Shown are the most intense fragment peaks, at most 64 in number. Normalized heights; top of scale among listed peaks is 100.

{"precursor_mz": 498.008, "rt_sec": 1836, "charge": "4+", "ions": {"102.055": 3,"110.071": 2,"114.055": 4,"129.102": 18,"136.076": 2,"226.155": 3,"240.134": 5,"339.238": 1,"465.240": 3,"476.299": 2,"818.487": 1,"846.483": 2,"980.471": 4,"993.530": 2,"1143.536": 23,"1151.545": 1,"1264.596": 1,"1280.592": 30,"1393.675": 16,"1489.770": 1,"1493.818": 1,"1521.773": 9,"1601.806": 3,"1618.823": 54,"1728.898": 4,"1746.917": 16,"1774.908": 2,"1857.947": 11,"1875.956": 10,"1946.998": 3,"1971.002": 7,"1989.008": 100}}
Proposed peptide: (+42.01)-AEKPKLHYFNARGRME
Assignment confidence: 0.99
Modified residues: acetylation on the N-terminus
Chemical formula: C88H137N27O24S
Monoisotopic mass: 1988.0050 Da
Share of listed intensity explained: 87%
Bonds covered: 8 of 15
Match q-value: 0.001
Source protein: Glutathione S-transferase A1 (GSTA1, P08263)
Protein's organism: Homo sapiens
Precursor neutral mass: 1988.003 Da
Order not shown by the fragments: F9-E16
Annotated peaks:
y8: 980.471
y9 +Y: 1143.536
y10 +H: 1280.592
y11 +L: 1393.675
y12 +K: 1521.773
y13 +P: 1618.823
y14 +K: 1746.917
y15 +E: 1875.956
b1 +(+42.01)-A: 114.055
b7: 846.483
y13-NH3: 1601.806
y14-H2O: 1728.898
y15-H2O: 1857.947
a7: 818.487
precursor: 1989.008
internal KP: 226.155
internal PKL: 339.238
internal PKLH: 476.299
imm E: 102.055
imm H: 110.071
imm Y: 136.076

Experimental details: The sample derives from Homo sapiens. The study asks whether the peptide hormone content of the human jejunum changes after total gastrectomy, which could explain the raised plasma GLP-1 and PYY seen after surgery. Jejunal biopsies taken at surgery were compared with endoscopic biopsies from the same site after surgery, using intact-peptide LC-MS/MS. Experimental condition: material: jejunum biopsy tissue; extract: peptides, guanidine HCl homogenate, acetonitrile precipitation, HLB solid phase extraction, reduced and alkylated. Peptides analyzed as is, no protease digest. What were the spectra measured on? Q Exactive.